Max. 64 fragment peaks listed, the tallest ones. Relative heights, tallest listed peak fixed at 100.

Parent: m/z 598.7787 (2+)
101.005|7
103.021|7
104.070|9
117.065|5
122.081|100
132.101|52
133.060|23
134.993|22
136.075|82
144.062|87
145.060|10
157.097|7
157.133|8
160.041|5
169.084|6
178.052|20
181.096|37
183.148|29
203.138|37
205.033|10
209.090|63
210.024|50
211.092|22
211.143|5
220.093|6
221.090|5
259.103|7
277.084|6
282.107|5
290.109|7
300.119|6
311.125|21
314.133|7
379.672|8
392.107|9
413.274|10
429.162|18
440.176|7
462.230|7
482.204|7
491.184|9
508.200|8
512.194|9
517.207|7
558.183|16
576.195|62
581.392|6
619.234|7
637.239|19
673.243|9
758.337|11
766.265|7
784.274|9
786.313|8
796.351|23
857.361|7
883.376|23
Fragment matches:
  132.101 y1
  203.138 y2
  413.274 y4
  209.090 b2
  508.200 b5
  637.239 b6
  784.274 b7
  619.234 b6-H2O
  766.265 b7-H2O
  181.096 a2
  282.107 internal-PSD-H2O
  300.119 internal-PSD
  392.107 internal-DEM[Oxidation]
  429.162 internal-PSDE
  576.195 internal-PSDEM[Oxidation]
  673.243 internal-PPSDEM[Oxidation]
Peptide candidates:
  [Gln->pyro-Glu]-QPPSDEM[Oxidation]PIAI (0.99)
Mods: cyclisation to pyroglutamate on the N-terminus and oxidation on M7
Calculated monoisotopic mass: 1195.5431 Da
Precursor mass error: -0.2 ppm
Explained intensity: 33%
From protein: Multidrug resistance protein D (VC_A0214, Q9KMV4)
Location: 404-414
Species: Vibrio cholerae

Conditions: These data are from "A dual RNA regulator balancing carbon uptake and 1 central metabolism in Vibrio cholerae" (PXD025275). In terms of species, the sample is from Vibrio cholerae O1 biovar El Tor str. N16961. Sample details: material: cell lysate immunoprecipitate; genotype: wild type with empty vector control; treatment: anti-FLAG pull-down; medium: LB; time: mid-log phase. The digestion used trypsin. Data were collected with HCD fragmentation on Q Exactive Plus.